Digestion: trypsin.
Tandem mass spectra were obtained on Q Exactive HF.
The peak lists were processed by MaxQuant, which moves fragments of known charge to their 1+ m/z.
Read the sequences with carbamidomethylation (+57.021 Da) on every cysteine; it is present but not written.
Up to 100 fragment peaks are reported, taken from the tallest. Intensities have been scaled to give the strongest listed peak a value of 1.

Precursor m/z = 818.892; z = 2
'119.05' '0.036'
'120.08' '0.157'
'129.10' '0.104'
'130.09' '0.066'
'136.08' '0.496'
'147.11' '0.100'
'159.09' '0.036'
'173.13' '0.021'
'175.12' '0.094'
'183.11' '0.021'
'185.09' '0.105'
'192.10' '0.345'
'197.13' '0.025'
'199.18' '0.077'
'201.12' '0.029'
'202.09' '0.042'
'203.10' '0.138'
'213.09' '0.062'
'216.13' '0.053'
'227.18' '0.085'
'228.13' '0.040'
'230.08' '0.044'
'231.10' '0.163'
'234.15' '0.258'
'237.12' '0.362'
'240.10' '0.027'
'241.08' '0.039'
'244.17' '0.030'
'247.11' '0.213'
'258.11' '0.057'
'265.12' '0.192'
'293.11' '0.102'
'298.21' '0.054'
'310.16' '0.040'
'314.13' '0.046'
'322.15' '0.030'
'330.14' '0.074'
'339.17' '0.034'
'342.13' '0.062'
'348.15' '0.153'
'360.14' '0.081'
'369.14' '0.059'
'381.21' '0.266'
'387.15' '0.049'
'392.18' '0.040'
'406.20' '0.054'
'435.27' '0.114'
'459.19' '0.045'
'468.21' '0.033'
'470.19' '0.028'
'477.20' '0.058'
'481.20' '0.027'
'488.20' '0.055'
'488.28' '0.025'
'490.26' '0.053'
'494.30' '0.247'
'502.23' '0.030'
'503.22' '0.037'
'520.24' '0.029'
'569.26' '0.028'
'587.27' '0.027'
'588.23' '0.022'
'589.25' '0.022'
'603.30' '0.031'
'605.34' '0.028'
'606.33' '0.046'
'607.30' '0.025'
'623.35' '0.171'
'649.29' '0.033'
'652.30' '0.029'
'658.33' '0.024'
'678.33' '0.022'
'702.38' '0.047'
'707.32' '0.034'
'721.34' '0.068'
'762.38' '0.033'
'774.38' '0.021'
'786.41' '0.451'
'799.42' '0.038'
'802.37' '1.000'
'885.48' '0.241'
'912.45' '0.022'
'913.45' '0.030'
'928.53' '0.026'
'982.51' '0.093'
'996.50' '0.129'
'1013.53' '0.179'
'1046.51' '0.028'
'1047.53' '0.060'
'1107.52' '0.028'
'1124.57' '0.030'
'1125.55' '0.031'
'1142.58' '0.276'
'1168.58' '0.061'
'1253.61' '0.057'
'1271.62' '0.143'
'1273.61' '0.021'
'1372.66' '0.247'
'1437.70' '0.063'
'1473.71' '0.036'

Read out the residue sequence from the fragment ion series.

At charge 2+, a precursor m/z of 818.892 gives a neutral mass of 1635.769 Da.

Starting from water plus a proton (19.018), the y series reads from the C-terminus:
y1 147.11: +128.09 = K
y2 234.15: +87.04 = S
y3 381.21: +147.06 = F
y4 494.30: +113.09 = L/I
y5 623.35: +129.05 = E
y6 786.41: +163.06 = Y
y7 885.48: +99.07 = V
y8 1013.53: +128.05 = Q
y9 1142.58: +129.05 = E
y10 1271.62: +129.04 = E
y11 1372.66: +101.04 = T
y12 1473.71: +101.05 = T
Spacing between the final y ion and MH+: 163.07 = Y

Answer: the peptide is YTTEEQVYELFSK, with calculated mass 1635.767 Da. The mass differences alone cannot distinguish L from I.

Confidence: 0.99
Assignments:
* 120.08 = F immonium
* 129.10 = y1-H2O
* 130.09 = y1-NH3
* 136.08 = Y immonium
* 147.11 = y1
* 185.09 = int. TT-H2O
* 203.10 = int. TT
* 213.09 = int. TE-H2O
* 216.13 = y2-H2O
* 228.13 = int. QV
* 231.10 = int. TE
* 234.15 = y2
* 237.12 = a2
* 240.10 = int. EQ-H2O
* 247.11 = b2-H2O
* 258.11 = int. EQ
* 265.12 = b2
* 293.11 = int. YE
* 342.13 = int. TEE-H2O
* 348.15 = b3-H2O
* 360.14 = int. TEE
* 369.14 = int. EEQ-H2O
* 381.21 = y3
* 387.15 = int. EEQ
* 392.18 = int. VYE
* 406.20 = int. YEL
* 477.20 = b4-H2O
* 488.20 = int. TEEQ
* 494.30 = y4
* 520.24 = int. EQVY
* 623.35 = y5
* 678.33 = y11-NH3^2
* 786.41 = y6
* 885.48 = y7
* 996.50 = y8-NH3
* 1013.53 = y8
* 1124.57 = y9-H2O
* 1125.55 = y9-NH3
* 1142.58 = y9
* 1253.61 = y10-H2O
* 1271.62 = y10
* 1372.66 = y11
* 1473.71 = y12